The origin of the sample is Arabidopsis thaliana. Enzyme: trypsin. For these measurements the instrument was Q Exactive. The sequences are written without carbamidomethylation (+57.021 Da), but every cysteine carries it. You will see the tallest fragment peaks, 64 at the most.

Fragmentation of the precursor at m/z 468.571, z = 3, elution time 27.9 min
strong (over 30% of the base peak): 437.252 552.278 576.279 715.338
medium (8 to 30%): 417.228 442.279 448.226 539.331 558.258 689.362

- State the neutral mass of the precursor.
  1402.691 Da, calculated as (m/z − 1.00728) × 3.

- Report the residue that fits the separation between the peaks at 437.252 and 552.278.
  A residue mass of 115.027, that of aspartate (D), matches the observed gap of 115.026.

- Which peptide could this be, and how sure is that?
  1) GFKDQIYDVYR | 0.99

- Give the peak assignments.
    715.34 y5
  552.28 y4
  437.25 y3
  576.28 b5
  689.36 b6

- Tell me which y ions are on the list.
  y3, y4 and y5.

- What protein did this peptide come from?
  Eukaryotic initiation factor 4A-III homolog (EIF4A3, Q94A52), residues 193 to 203; number of other genes with the same peptide: 2.